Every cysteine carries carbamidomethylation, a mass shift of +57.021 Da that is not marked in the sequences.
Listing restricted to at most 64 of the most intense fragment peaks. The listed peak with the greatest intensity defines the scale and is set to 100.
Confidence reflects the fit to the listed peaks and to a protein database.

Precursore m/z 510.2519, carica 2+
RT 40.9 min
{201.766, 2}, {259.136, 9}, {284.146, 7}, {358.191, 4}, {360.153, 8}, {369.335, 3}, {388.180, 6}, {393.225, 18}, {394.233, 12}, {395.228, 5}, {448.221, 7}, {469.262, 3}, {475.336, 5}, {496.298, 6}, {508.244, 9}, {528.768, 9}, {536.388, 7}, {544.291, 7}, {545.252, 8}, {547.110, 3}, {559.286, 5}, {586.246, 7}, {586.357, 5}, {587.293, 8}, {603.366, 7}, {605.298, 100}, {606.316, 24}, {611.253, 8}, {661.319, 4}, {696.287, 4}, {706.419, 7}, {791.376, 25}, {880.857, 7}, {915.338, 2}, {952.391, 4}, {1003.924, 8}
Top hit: DLWPDFAR
Estimated probability: 99%
Elemental formula: C48H66N12O13
Calculated monoisotopic mass: 1018.4872 Da
Precursor error: +2.0 ppm
Intensity explained: 46%
Backbone bonds with an ion: 4 of 7
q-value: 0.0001
Source protein: DadA-related amino acid oxidase (CCNA_02414, A0A0H3C908)
Protein positions: 76-83
Taxon: Caulobacter vibrioides
Residues whose order the peaks leave open: D1-L2, F6-R8
What each peak is:
mz,ion
360.153,internal PDF
393.225,y3
508.244,y4
587.293,y5-H2O
605.298,y5
791.376,y6

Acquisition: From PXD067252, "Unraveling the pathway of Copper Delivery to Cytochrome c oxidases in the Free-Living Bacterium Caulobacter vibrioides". Species: Caulobacter vibrioides NA1000. Recorded for this sample: strain: NA1000; material: whole cells. Protein cleavage by trypsin. Spectra were acquired on timsTOF Pro.